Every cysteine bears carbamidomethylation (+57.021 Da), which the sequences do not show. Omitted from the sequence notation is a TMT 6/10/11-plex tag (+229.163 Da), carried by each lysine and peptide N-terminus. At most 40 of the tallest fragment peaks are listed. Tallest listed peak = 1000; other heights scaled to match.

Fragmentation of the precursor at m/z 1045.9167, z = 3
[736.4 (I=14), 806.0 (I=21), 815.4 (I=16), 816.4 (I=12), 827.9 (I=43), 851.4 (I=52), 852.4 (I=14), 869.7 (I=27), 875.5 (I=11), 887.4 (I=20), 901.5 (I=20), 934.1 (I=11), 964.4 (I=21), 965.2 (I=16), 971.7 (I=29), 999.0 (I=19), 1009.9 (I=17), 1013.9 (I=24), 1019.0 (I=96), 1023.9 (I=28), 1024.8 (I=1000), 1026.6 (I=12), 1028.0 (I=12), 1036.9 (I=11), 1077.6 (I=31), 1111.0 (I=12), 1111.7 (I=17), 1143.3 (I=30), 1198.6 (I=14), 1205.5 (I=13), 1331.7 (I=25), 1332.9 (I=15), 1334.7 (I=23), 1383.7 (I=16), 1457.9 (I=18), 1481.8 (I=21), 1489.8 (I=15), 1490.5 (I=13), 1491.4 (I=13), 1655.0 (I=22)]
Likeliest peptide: unassigned

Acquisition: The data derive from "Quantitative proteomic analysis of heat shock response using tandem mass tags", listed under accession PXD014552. Sample: Saccharomyces cerevisiae. Sample details: run type: fraction series; method: TMT 2-plex, multinotch SPS-MS3, Orbitrap Fusion; fraction: super-fraction 2. Fragments were measured at unit resolution, so match them within 0.5 m/z.